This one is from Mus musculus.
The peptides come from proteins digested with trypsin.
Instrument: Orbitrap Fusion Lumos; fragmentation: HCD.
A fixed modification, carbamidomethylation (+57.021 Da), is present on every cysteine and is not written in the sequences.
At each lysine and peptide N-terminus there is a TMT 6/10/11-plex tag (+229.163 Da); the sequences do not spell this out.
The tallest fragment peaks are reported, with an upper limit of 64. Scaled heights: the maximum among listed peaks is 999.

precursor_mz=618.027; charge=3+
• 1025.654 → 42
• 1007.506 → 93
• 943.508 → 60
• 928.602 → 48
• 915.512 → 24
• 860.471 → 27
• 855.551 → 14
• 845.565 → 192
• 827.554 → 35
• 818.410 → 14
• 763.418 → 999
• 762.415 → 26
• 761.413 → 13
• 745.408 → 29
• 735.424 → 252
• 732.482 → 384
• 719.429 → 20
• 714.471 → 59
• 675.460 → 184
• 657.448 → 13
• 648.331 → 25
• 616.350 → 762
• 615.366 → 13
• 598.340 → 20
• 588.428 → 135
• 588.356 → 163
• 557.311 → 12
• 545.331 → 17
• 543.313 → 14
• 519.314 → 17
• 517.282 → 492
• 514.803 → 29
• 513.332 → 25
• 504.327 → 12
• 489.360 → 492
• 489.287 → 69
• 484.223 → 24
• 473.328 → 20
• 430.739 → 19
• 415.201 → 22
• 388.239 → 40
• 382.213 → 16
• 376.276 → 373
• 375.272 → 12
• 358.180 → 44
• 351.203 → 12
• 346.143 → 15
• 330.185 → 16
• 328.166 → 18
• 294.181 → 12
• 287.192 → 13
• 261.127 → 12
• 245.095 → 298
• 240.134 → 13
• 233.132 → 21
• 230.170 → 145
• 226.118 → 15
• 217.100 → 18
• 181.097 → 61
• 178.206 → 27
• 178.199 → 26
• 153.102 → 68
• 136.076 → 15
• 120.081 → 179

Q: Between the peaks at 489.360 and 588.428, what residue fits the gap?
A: The gap comes to 99.068. The residue that fits is valine (V), residue mass 99.068.

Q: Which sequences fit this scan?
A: GTEVFPM(+15.99)LGSVLK
Assignment confidence: confident, 99%
Other contenders: none in contention

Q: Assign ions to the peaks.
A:
376.276	y1
489.360	y2
588.428	y3
675.460	y4
732.482	y5
845.565	y6
545.331	y8 2+
287.192	b1
388.239	b2
517.282	b3
616.350	b4
763.418	b5
860.471	b6
1007.506	b7
657.448	y4-H2O
714.471	y5-H2O
827.554	y6-H2O
928.602	y7-CH4SO
1025.654	y8-CH4SO
513.332	y8-CH4SO 2+
598.340	b4-H2O
745.408	b5-H2O
943.508	b7-CH4SO
489.287	a3
588.356	a4
735.424	a5
217.100	int. PM(+15.99)-CO
233.132	int. M(+15.99)L-CO
245.095	int. PM(+15.99)
261.127	int. M(+15.99)L
358.180	int. PM(+15.99)L
415.201	int. PM(+15.99)LG
120.081	immonium F
230.170	tag ion

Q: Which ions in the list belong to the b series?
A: b1, b2, b3, b4, b5, b6 and b7.

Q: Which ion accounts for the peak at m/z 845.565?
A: The peak at m/z 845.565 is y6: the last 6 residues (LGSVLK), charge 1+.